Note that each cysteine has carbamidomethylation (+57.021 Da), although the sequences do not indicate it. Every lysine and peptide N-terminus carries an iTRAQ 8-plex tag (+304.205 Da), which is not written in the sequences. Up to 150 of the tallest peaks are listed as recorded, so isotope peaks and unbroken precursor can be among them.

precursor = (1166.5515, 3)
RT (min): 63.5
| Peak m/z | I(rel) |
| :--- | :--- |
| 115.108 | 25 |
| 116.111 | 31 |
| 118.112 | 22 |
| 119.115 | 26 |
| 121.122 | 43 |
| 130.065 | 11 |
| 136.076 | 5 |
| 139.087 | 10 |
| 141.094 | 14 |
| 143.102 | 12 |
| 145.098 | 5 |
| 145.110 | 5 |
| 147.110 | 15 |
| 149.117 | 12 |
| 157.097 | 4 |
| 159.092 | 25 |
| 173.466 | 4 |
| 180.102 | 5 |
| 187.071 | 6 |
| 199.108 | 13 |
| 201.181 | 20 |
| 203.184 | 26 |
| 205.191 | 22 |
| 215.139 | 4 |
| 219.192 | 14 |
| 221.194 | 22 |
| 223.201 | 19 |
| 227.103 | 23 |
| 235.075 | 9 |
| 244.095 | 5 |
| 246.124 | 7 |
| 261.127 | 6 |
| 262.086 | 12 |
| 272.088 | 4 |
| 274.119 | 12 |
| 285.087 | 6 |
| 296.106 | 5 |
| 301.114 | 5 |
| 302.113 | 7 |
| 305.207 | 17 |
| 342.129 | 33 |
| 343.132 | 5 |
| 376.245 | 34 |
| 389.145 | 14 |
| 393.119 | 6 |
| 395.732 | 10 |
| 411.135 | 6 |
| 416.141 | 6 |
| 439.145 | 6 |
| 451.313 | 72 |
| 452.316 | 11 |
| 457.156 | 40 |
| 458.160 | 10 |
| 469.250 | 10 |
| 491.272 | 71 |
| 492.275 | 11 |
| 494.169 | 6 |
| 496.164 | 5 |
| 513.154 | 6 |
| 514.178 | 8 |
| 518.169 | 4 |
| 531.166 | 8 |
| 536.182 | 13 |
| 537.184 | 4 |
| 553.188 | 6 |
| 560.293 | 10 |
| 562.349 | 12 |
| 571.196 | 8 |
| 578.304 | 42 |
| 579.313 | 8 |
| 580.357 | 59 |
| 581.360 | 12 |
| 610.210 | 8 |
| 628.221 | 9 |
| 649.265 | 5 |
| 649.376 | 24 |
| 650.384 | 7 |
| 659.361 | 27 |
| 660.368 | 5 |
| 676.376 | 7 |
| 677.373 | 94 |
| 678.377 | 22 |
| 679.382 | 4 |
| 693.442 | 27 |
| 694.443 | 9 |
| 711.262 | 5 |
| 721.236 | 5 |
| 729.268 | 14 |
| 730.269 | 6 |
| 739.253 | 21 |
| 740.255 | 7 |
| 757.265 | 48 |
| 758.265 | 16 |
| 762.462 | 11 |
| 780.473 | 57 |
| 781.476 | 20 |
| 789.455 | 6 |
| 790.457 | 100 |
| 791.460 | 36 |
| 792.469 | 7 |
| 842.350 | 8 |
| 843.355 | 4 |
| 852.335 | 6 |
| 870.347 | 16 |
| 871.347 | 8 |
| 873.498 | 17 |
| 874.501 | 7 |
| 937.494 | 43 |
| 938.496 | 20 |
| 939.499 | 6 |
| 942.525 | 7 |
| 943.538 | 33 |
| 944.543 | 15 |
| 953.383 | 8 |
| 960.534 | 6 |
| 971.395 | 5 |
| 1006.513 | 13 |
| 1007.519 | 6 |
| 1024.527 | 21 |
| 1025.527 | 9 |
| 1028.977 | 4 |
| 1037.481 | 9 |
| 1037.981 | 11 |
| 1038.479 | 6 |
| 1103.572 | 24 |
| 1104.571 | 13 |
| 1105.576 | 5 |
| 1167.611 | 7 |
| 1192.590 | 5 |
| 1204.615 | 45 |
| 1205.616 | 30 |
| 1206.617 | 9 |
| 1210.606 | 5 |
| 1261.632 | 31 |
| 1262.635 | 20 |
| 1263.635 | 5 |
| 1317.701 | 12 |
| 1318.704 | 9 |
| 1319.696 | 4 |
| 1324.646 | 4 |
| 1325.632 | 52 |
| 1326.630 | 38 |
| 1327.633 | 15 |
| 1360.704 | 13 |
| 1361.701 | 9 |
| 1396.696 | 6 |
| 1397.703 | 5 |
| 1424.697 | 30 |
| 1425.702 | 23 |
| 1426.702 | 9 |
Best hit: ADSVIM[Oxidation]SWDVPEDDGGGEITCYSIEK
Confidence: 0.99
Mods: oxidation on M6
Backbone bonds with an ion: 18 of 25
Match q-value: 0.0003
Residues whose order the peaks leave open: P11-E18
Assigned peaks:
115.108,reporter
116.111,reporter
118.112,reporter
119.115,reporter
121.122,reporter
136.076,imm Y
159.092,imm W
187.071,int GE
199.108,int PE-CO
215.139,int IT
227.103,int PE
235.075,int M[Oxidation]S
246.124,int SW-CO
261.127,int IM[Oxidation]
262.086,int TC
274.119,int SW
301.114,int GGGE
302.113,int WD
342.129,int PED
343.132,int PED iso1
376.245,b1
389.145,int SWD
393.119,int CYS-H2O
411.135,int CYS
451.313,y1
452.316,y1 iso1
457.156,int PEDD
458.160,int PEDD iso1
491.272,b2
492.275,b2 iso1
514.178,int PEDDG
536.182,int M[Oxidation]SWD
537.184,int M[Oxidation]SWD iso1
560.293,b3-H2O
562.349,y2-H2O
571.196,int PEDDGG
578.304,b3
580.357,y2
581.360,y2 iso1
649.376,a4
650.384,a4 iso1
659.361,y8^2+
677.373,b4
678.377,b4 iso1
679.382,b4 iso2
693.442,y3
694.443,y3 iso1
762.462,y4-H2O
780.473,y4
781.476,y4 iso1
790.457,b5
791.460,b5 iso1
792.469,b5 iso2
873.498,b6-CH4SO
874.501,b6-CH4SO iso1
937.494,b6
938.496,b6 iso1
939.499,b6 iso2
943.538,y5
944.543,y5 iso1
960.534,b7-CH4SO
1006.513,b7-H2O
1007.519,b7-H2O iso1
1024.527,b7
1025.527,b7 iso1
1037.481,y16^2+
1037.981,y16^2+ iso1
1038.479,y16^2+ iso2
1103.572,y6
1104.571,y6 iso1
1105.576,y6 iso2
1192.590,b8-H2O
1204.615,y7
1205.616,y7 iso1
1206.617,y7 iso2
1210.606,b8
1261.632,b9-CH4SO
1262.635,b9-CH4SO iso1
1263.635,b9-CH4SO iso2
1317.701,y8
1318.704,y8 iso1
1325.632,b9
1326.630,b9 iso1
1327.633,b9 iso2
1360.704,b10-CH4SO
1361.701,b10-CH4SO iso1
1396.696,a10
1397.703,a10 iso1
1424.697,b10
1425.702,b10 iso1
1426.702,b10 iso2

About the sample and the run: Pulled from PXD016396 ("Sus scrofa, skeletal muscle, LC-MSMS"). The sample was prepared from Sus scrofa domesticus. Recorded for this sample: run type: fraction series; strain: Duroc x Landrace x Large White crossbred; material: longissimus dorsi skeletal muscle; multiplexed diets: control (1.31% lysine), lysine deficiency (0.83% lysine), lysine rescue, pooled reference; fraction: 8. The proteins underwent trypsin digestion. Fragment spectra were generated by HCD and measured on Orbitrap Fusion.